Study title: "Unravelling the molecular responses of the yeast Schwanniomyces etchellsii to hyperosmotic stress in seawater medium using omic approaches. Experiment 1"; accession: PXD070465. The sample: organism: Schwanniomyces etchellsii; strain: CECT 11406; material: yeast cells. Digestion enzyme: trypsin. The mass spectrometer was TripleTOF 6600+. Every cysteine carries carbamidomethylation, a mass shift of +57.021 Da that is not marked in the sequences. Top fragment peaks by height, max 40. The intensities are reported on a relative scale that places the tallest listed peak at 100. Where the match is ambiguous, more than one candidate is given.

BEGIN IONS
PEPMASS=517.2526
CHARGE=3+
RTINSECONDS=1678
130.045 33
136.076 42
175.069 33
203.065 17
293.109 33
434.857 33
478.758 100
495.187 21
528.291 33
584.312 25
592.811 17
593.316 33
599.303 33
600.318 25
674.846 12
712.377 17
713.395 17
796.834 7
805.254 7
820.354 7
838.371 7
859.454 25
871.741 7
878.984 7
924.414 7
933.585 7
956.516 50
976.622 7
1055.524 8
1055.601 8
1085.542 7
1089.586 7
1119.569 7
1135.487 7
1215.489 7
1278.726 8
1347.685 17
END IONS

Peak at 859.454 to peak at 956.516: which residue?
gap=97.062; residue=proline (P); residue mass=97.053

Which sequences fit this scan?
DSYEVPFIWTHR
P(correct): 99%
Also possible: nothing close

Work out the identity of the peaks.
136.076 imm Y, 175.069 a2, 203.065 b2, 478.758 y7++, 528.291 y8++, 592.811 y9++, 599.303 y4, 820.354 b7-H2O, 859.454 y6, 956.516 y7, 1347.685 y10

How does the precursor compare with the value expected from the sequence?
Expected m/z 517.2527; deviation -0.1 ppm.

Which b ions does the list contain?
b2.